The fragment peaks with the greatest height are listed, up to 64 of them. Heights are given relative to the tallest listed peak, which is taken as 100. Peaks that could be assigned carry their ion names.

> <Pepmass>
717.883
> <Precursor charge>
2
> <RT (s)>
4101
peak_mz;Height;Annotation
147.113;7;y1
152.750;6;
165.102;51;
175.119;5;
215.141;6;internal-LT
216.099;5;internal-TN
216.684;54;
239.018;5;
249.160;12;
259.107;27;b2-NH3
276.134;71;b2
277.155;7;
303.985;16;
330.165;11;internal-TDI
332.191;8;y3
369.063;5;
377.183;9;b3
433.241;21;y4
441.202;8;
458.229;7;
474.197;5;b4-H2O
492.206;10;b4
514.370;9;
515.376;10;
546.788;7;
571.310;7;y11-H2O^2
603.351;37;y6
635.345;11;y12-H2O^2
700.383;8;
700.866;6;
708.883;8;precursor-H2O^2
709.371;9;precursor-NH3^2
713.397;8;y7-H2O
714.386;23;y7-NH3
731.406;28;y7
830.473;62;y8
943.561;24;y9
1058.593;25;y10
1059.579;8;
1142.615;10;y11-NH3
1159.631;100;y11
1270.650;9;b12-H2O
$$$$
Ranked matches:
  FQTDIVQGLTNAK, confident, 99%
PTMs: none
Explained intensity: 71%
Bond coverage: 9 of 12
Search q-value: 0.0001
Protein match: Sodium/potassium-transporting ATPase subunit alpha (atp1a3b, Q4KMK4)
Residues: 55-67
Organism: Danio rerio
Neutral mass: 1433.751 Da
Residues whose order the peaks leave open: F1-Q2, G8-L9, N11-A12

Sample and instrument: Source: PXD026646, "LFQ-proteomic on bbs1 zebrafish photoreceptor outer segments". The sample under study is from Danio rerio. The sample: material: photoreceptor outer segments (retina); genotype: bbs1 knockout; time: adult, 5 months; extract: sucrose gradient enriched outer segments. Digest: trypsin. Setup: Q Exactive HF, HCD.